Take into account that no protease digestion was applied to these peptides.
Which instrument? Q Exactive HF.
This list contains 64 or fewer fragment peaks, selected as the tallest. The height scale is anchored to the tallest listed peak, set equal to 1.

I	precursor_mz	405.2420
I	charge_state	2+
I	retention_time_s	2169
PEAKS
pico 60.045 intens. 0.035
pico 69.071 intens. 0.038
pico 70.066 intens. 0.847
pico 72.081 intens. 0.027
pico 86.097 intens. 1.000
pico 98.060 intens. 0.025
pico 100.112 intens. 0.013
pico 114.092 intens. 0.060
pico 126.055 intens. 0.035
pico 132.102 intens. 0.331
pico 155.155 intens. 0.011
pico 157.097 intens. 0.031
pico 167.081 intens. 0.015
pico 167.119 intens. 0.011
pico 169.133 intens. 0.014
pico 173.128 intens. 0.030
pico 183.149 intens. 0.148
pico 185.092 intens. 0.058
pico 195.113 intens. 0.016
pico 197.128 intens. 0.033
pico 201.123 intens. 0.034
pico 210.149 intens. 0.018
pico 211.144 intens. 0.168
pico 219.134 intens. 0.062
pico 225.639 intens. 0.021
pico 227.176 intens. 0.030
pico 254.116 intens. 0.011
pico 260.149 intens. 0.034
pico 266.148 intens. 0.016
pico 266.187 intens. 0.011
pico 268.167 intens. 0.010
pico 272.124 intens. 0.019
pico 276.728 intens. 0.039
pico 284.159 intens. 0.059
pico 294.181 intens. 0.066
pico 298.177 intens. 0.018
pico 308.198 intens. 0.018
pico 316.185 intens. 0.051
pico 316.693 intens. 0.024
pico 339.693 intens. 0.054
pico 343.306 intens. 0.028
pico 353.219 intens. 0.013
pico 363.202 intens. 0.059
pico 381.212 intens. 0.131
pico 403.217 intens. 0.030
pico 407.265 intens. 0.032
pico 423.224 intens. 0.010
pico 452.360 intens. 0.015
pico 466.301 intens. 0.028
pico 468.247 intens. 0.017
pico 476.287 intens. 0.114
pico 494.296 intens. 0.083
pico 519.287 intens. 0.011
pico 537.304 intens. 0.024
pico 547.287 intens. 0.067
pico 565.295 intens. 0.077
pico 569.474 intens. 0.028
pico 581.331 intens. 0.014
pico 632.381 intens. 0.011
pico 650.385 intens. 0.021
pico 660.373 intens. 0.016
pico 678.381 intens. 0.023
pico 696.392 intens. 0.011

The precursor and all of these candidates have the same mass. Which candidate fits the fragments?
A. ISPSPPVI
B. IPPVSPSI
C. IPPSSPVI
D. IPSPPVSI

B, that is, IPPVSPSI. Matched ions (b and y): 5 for A, 10 for B, 5 for C and 6 for D.

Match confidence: near certain, 98%
Explained peaks: 60.045: S immonium | 70.066: P immonium | 72.081: V immonium | 86.097: L/I immonium | 114.092: y1-H2O | 132.102: y1 | 157.097: int SP-CO | 167.081: int SP-H2O | 167.119: int PP-CO | 169.133: int PV-CO | 183.149: a2 | 185.092: int SP | 195.113: int PP | 197.128: int PV | 201.123: y2-H2O | 211.144: b2 | 219.134: y2 | 266.148: int PVS-H2O | 272.124: int SPS | 284.159: int PVS | 294.181: int PPV | 298.177: y3-H2O | 308.198: b3 | 316.185: y3 | 381.212: int PPVS | 403.217: y4 | 407.265: b4 | 466.301: a5 | 468.247: int PVSPS | 476.287: b5-H2O | 494.296: b5 | 565.295: int PPVSPS | 581.331: y6-H2O | 650.385: a7 | 660.373: b7-H2O | 678.381: b7 | 696.392: y7